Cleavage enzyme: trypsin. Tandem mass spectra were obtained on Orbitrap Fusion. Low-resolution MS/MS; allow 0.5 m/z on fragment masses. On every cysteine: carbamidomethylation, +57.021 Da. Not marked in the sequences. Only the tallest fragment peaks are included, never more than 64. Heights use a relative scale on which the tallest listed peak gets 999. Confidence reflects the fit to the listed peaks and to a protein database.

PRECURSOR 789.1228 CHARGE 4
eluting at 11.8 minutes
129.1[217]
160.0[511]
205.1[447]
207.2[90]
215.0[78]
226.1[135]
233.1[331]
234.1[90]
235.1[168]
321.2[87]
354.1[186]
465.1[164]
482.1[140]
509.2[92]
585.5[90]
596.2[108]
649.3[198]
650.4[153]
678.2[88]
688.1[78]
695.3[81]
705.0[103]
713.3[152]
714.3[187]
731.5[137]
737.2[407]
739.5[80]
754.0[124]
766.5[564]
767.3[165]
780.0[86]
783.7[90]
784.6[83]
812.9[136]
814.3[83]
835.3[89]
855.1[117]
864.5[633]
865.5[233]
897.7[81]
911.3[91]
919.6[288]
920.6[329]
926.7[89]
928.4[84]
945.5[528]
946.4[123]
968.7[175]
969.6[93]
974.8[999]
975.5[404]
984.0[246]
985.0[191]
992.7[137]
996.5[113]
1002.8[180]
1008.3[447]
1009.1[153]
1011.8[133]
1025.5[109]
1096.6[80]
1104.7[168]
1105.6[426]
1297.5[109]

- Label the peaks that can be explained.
  y3 +SSK 321.2
y5 +GM 509.2
y6 +S 596.2
y14 1297.5
y16^2+ +PH 766.5
y18^2+ +PV 864.5
y20^2+ +QQ 992.7
y22^3+ +PQ 737.2
y23^3+ +Q 780.0
y25^3+ +PQ 855.1
y26^3+ +K 897.7
y27^3+ +S 926.7
y29^3+ +SG 974.8
y30^3+ +T 1008.3
b2 +MT 233.1
y1-H2O 129.1
b2-H2O 215.0
a2 205.1
y7-H2O or y14^2+ 649.3
y19^2+ or b9-NH3 928.4
b10-NH3 or y11-NH3 1025.5

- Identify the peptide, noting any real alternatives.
  MTSGSKPQQPQQQPVPHPSASNSSASGMSSK
P(correct): 99%

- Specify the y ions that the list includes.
  y3, y5, y6, y14, y16, y18, y20, y22, y23, y25, y26, y27, y29 and y30.

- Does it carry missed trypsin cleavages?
  No, none.